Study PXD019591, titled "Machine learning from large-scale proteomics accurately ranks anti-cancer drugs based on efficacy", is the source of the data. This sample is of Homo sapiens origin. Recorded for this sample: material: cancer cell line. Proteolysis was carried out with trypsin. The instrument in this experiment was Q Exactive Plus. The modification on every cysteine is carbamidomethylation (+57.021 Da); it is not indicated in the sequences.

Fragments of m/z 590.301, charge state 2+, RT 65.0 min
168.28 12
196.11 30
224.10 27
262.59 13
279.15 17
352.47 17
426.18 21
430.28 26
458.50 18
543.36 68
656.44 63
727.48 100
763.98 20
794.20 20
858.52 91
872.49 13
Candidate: GS[+79.9663]PMALLLAAR
ID confidence: 0.99
Could also be: none
Mods: phosphorylation on S2 | Chemical formula: C48H87N14O16PS | Theoretical neutral mass: 1178.5883 Da | Explained intensity: 71% | From protein: Uncharacterized protein C6orf132 (C6orf132, Q5T0Z8) | Position in protein: 836-846 | Measured neutral mass: 1178.587 Da
Peak labels:
224.10,b3-H3PO4
426.18,b5-H3PO4
430.28,y4
543.36,y5
656.44,y6
727.48,y7
858.52,y8